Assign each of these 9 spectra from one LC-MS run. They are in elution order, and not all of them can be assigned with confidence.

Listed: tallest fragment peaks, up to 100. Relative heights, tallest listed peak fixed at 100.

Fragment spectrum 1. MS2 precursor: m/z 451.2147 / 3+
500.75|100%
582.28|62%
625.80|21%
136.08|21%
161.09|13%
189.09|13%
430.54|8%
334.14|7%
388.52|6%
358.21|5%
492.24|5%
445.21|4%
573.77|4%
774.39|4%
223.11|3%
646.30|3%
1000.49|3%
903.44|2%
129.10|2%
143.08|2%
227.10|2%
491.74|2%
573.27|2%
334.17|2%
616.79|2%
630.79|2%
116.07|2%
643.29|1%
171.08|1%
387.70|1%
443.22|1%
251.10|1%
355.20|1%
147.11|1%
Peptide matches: {"TSYPEKC(+57.02)QPNK": 0.99}
Bonds covered: 8 of 10
Residues whose order the peaks leave open: C7-Q8, P9-N10
Peak identities: 129.10 (y_1-H2O) | 136.08 (Imm-Y) | 147.11 (y_1) | 161.09 (a_2) | 171.08 (b_2-H2O) | 189.09 (b_2) | 223.11 (int SY-CO) | 227.10 (int PE) | 251.10 (int SY) | 334.14 (b_3-H2O) | 334.17 (y_8+++) | 355.20 (int PEK) | 358.21 (y_3) | 387.70 (y_6++) | 388.52 (y_9+++) | 443.22 (y_7-H2O++) | 445.21 (prec-H2O+++) | 491.74 (y_8-H2O++) | 492.24 (y_8-NH3++) | 500.75 (y_8++) | 573.27 (y_9-H2O++) | 573.77 (y_9-NH3++) | 582.28 (y_9++) | 616.79 (y_10-H2O++) | 625.80 (y_10++) | 643.29 (int PEKC(+57.02)Q) | 646.30 (y_5) | 774.39 (y_6) | 903.44 (y_7) | 1000.49 (y_8)

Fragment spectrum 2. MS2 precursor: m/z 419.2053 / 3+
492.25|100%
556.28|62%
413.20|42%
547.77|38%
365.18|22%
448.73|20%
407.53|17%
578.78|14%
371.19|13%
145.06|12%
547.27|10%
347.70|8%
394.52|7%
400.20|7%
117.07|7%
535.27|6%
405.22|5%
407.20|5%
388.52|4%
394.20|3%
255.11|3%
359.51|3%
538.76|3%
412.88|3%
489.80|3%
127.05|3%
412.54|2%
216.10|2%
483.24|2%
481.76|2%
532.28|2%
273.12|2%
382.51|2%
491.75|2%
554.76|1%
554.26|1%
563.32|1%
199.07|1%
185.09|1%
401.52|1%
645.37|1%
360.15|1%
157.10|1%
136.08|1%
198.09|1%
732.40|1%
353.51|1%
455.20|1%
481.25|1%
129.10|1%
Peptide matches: {"GSQSSDSIRYR": 0.99}
Bonds covered: 6 of 10
Residues whose order the peaks leave open: S7-R11
Peak identities: 117.07 (a_2) | 127.05 (b_2-H2O) | 136.08 (Imm-Y) | 145.06 (b_2) | 198.09 (int SQ-H2O) | 216.10 (int SQ) | 255.11 (b_3-H2O) | 273.12 (b_3) | 347.70 (y_5++) | 360.15 (b_4) | 371.19 (y_9+++) | 400.20 (y_10+++) | 405.22 (y_6++) | 413.20 (prec-H2O+++) | 448.73 (y_7++) | 483.24 (y_8-H2O++) | 492.25 (y_8++) | 547.27 (y_9-H2O++) | 547.77 (y_9-NH3++) | 556.28 (y_9++)

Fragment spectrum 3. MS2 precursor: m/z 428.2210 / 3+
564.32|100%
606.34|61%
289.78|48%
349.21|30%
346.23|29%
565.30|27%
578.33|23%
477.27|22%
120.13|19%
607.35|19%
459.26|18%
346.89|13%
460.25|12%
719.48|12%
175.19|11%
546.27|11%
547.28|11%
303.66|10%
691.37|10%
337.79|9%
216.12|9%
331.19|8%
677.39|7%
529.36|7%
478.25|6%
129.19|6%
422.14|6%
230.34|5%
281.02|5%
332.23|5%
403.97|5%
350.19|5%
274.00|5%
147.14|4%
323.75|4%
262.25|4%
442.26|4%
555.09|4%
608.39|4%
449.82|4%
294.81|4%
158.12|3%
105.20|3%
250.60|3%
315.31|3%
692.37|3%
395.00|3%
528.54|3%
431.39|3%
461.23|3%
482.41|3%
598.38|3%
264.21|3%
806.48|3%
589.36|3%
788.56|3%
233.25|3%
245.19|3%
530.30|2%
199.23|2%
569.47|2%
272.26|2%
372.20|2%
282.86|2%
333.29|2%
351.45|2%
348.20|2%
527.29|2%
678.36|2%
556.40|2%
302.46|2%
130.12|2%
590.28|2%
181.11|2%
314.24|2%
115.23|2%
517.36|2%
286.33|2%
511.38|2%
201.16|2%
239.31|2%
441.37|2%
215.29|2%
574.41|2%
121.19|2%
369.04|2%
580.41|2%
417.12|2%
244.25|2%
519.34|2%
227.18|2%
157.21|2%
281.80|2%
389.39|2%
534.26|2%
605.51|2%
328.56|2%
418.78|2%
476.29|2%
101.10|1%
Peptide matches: {"SSRQFISQSSR": 0.60}
Peak identities: 303.66 (b_5++) | 546.27 (y_5-H2O)

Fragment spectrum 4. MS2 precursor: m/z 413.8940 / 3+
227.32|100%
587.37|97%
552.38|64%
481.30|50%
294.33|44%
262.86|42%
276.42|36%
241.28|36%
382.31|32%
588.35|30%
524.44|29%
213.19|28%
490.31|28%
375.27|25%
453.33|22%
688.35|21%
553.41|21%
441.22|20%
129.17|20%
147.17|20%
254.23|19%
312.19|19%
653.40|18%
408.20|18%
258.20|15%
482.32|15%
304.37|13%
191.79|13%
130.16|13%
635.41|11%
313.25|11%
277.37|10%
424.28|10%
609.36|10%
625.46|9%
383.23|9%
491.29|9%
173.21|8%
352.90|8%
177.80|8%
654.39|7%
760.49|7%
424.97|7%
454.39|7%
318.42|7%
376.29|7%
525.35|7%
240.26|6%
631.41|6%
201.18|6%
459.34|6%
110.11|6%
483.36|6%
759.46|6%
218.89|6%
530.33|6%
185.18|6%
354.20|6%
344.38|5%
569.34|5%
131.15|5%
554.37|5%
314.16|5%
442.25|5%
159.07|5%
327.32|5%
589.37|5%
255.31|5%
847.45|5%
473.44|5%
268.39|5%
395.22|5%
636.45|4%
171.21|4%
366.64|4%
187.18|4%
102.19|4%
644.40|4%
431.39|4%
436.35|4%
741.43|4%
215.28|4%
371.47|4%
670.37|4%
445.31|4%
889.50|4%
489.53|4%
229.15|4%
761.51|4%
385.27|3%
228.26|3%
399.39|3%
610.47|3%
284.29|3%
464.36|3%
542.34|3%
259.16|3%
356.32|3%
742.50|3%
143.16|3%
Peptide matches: {"PRQVATPDVEK": 0.60}
Peak identities: 688.35 (y_6) | 847.45 (b_8-H2O)

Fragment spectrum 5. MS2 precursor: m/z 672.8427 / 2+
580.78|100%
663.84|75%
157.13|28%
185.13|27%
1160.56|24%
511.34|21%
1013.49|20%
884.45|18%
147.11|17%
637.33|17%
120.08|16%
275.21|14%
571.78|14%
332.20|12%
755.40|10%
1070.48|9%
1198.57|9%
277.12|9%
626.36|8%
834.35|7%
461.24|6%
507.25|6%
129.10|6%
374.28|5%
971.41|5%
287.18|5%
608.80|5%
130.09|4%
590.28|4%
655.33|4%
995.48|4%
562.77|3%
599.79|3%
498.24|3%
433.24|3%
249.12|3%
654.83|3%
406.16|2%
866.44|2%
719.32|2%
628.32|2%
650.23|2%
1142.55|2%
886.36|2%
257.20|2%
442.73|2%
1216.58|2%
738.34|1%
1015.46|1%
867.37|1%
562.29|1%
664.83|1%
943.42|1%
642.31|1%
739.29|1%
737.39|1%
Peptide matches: {"ALFEEEDHVKK": 0.99}
Bonds covered: 10 of 10
Residues whose order the peaks leave open: none
Peak identities: 120.08 (Imm-F) | 129.10 (y_1-H2O) | 130.09 (y_1-NH3) | 147.11 (y_1) | 157.13 (a_2) | 185.13 (b_2) | 249.12 (int FE-CO) | 257.20 (y_2-H2O) | 275.21 (y_2) | 277.12 (int FE) | 332.20 (b_3) | 374.28 (y_3) | 406.16 (int FEE) | 433.24 (a_4) | 442.73 (y_7++) | 461.24 (b_4) | 498.24 (y_8-H2O++) | 507.25 (y_8++) | 511.34 (y_4) | 562.29 (a_5) | 571.78 (y_9-H2O++) | 580.78 (y_9++) | 590.28 (b_5) | 599.79 (b_10++) | 626.36 (y_5) | 628.32 (y_10-H2O++) | 637.33 (y_10++) | 663.84 (prec-H2O++) | 719.32 (b_6) | 737.39 (y_6-H2O) | 755.40 (y_6) | 834.35 (b_7) | 866.44 (y_7-H2O) | 884.45 (y_7) | 971.41 (b_8) | 995.48 (y_8-H2O) | 1013.49 (y_8) | 1070.48 (b_9) | 1142.55 (y_9-H2O) | 1160.56 (y_9) | 1198.57 (b_10)

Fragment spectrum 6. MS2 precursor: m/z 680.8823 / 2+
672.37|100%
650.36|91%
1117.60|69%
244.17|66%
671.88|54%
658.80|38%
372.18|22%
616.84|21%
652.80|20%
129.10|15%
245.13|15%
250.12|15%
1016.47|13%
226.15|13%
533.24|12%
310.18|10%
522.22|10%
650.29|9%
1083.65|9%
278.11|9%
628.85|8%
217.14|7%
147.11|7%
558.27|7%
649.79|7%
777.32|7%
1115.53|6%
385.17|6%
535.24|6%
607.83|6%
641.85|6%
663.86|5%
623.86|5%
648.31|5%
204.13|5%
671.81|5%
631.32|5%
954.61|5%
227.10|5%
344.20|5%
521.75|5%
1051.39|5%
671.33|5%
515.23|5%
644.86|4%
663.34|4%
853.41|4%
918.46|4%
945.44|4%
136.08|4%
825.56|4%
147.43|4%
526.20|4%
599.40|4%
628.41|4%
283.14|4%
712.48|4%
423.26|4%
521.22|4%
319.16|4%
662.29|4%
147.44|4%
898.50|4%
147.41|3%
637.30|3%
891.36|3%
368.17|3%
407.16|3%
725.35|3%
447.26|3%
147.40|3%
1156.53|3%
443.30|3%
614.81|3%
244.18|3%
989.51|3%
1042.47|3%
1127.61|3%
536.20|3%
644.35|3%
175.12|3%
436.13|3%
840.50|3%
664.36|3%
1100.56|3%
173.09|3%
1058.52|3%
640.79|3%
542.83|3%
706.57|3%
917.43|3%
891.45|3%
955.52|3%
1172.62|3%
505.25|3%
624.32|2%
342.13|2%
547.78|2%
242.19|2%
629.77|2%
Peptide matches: {"NYEELLRAKPK": 0.99}
Bonds covered: 10 of 10
Residues whose order the peaks leave open: none
Peak identities: 129.10 (y_1-H2O) | 136.08 (Imm-Y) | 147.11 (y_1) | 226.15 (y_2-H2O) | 244.17 (y_2) | 250.12 (a_2) | 278.11 (b_2) | 372.18 (int EEL) | 407.16 (b_3) | 443.30 (y_4) | 535.24 (int YEEL) | 536.20 (b_4) | 599.40 (y_5) | 607.83 (b_10++) | 623.86 (y_10++) | 671.88 (prec-H2O++) | 672.37 (prec-NH3++) | 712.48 (y_6) | 825.56 (y_7) | 918.46 (b_7) | 954.61 (y_8) | 989.51 (b_8) | 1083.65 (y_9) | 1100.56 (b_9-NH3) | 1117.60 (b_9)

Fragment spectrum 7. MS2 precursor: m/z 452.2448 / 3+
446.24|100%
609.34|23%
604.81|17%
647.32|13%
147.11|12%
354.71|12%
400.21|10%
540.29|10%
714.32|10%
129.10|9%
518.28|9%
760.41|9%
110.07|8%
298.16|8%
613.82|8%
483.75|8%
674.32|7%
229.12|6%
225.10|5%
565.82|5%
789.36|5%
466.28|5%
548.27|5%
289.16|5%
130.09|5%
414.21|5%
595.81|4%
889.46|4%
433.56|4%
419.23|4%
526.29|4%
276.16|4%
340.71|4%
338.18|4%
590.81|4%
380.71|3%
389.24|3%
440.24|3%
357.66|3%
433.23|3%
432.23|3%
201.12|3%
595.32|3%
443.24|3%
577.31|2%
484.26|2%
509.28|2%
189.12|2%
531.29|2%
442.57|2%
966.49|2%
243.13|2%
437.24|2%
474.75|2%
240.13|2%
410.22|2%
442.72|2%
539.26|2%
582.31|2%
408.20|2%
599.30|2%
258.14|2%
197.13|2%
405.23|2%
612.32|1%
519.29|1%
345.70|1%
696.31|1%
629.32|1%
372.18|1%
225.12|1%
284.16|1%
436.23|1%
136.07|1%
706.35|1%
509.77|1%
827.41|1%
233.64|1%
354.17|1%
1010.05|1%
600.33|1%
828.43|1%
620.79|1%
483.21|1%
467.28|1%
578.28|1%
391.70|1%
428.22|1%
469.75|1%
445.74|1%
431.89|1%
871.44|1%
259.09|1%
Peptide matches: {"HSIKELEEIEK": 0.99}
Bonds covered: 10 of 10
Residues whose order the peaks leave open: none
Peak identities: 110.07 (Imm-H) | 129.10 (y_1-H2O) | 130.09 (y_1-NH3) | 147.11 (y_1) | 201.12 (int SI) | 225.10 (b_2) | 225.12 (int EL-H2O) | 233.64 (b_4++) | 243.13 (int EL) | 258.14 (y_2-H2O) | 259.09 (int EE) | 276.16 (y_2) | 289.16 (b_5-H2O++) | 298.16 (b_5++) | 338.18 (b_3) | 345.70 (b_6-H2O++) | 354.71 (b_6++) | 380.71 (y_6++) | 389.24 (y_3) | 410.22 (b_7-H2O++) | 419.23 (b_7++) | 446.24 (prec-H2O+++) | 466.28 (b_4) | 474.75 (b_8-H2O++) | 483.75 (b_8++) | 509.28 (y_8++) | 518.28 (y_4) | 531.29 (b_9-H2O++) | 540.29 (b_9++) | 565.82 (y_9++) | 577.31 (b_5-H2O) | 595.32 (b_5) | 595.81 (b_10-H2O++) | 600.33 (y_10-H2O++) | 604.81 (b_10++) | 609.34 (y_10++) | 629.32 (y_5-H2O) | 647.32 (y_5) | 760.41 (y_6) | 871.44 (y_7-H2O) | 889.46 (y_7) | 966.49 (b_8)

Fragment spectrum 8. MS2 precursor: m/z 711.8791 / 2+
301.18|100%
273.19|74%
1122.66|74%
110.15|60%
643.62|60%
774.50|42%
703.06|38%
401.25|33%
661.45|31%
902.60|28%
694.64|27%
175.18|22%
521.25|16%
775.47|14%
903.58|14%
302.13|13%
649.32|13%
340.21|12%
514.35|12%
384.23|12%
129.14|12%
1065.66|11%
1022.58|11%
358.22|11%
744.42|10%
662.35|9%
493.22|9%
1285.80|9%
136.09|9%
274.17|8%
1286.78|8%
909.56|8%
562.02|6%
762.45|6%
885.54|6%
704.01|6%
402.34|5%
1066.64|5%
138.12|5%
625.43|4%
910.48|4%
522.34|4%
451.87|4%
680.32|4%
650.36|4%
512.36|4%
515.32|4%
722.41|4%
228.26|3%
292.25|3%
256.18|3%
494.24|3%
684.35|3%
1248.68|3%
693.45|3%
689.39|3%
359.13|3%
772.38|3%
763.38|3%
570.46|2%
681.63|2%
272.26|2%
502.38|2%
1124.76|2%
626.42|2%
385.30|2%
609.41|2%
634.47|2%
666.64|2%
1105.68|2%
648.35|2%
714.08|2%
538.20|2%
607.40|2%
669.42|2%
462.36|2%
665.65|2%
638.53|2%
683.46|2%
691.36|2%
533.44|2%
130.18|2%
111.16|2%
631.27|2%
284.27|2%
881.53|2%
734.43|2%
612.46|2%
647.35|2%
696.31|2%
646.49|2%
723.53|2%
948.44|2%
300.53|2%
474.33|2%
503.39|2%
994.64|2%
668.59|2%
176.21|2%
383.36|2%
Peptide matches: {"HYGYKLFIPER": 0.60}
Peak identities: 649.32 (b_5)

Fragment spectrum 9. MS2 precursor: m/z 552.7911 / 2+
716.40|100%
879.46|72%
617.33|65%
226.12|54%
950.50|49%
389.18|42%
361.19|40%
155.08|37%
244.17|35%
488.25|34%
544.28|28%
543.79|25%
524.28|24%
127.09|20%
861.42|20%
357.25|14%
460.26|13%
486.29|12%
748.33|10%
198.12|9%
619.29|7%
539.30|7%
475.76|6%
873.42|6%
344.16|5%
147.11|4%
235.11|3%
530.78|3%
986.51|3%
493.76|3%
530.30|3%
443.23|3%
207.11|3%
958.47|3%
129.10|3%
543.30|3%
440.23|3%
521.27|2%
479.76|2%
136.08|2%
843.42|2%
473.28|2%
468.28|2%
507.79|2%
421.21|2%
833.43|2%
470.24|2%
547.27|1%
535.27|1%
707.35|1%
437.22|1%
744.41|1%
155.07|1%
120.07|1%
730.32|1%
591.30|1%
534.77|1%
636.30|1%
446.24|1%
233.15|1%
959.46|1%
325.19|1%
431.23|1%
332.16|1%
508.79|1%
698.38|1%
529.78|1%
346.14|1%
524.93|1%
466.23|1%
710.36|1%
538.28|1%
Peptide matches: {"GPAYVMELPK": 0.99}
Bonds covered: 9 of 9
Residues whose order the peaks leave open: none
Peak identities: 127.09 (a_2) | 129.10 (y_1-H2O) | 136.08 (Imm-Y) | 147.11 (y_1) | 155.08 (b_2) | 198.12 (a_3) | 207.11 (int AY-CO) | 226.12 (b_3) | 235.11 (int AY) | 244.17 (y_2) | 357.25 (y_3) | 361.19 (a_4) | 389.18 (b_4) | 431.23 (y_7-H2O++) | 440.23 (y_7++) | 460.26 (a_5) | 468.28 (y_4-H2O) | 470.24 (b_5-H2O) | 475.76 (y_8++) | 486.29 (y_4) | 488.25 (b_5) | 524.28 (y_9++) | 543.79 (prec-H2O++) | 544.28 (prec-H2O++ isotope) | 617.33 (y_5) | 619.29 (b_6) | 698.38 (y_6-H2O) | 716.40 (y_6) | 730.32 (b_7-H2O) | 748.33 (b_7) | 833.43 (a_8) | 861.42 (b_8) | 879.46 (y_7) | 950.50 (y_8) | 958.47 (b_9)

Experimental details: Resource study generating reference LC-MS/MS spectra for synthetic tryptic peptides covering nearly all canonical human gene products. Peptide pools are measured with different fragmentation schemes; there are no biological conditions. The fragments were produced by HCD. The sample consists of synthetic peptides.